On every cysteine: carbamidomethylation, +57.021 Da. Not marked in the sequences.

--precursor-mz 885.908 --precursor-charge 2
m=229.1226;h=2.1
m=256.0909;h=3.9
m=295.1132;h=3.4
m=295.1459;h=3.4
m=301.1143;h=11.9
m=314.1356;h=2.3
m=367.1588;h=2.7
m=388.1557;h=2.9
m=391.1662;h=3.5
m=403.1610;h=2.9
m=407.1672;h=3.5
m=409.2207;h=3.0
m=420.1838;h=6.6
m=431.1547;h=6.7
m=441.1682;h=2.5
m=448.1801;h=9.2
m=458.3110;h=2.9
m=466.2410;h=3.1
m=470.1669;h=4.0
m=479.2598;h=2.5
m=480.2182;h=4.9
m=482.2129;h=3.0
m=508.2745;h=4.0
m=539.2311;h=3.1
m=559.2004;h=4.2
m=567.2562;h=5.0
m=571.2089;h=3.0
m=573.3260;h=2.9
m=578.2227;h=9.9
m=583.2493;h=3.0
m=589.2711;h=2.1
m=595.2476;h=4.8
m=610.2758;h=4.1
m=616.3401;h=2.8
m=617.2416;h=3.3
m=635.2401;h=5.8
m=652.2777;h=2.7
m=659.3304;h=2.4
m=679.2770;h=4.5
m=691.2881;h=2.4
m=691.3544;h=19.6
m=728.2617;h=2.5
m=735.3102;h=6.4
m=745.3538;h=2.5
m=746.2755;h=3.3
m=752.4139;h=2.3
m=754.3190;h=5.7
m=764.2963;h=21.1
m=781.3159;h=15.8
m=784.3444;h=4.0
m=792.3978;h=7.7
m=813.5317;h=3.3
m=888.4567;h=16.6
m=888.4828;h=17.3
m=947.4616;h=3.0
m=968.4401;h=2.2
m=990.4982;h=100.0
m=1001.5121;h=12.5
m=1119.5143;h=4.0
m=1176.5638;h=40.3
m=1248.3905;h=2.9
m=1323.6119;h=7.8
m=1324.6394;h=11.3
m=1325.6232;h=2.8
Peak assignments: 466.2410 [y4] | 691.3544 [y6] | 792.3978 [y7] | 990.4982 [y9] | 1176.5638 [y11] | 301.1143 [b3] | 448.1801 [b4] | 595.2476 [b5] | 652.2777 [b6] | 781.3159 [b7] | 431.1547 [b4-NH3] | 578.2227 [b5-NH3] | 635.2401 [b6-NH3] | 764.2963 [b7-NH3] | 567.2562 [a5] | 295.1459 [FF internal]
Top hit: GNEFFGEPTTPQYGAR
Assignment confidence: firm, 98%
Elemental formula: C79H111N21O26
Calculated monoisotopic mass: 1769.8009 Da
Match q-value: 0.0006
Order taken from the database: G1-E3, P8-T9, P11-Q12, Y13-R16

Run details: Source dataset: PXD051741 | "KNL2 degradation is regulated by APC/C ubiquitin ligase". Material from Arabidopsis thaliana was analysed. Sample conditions: extract: IgG bead affinity purification, in-gel tryptic digest. Digest: trypsin. Tandem mass spectra were obtained on maXis.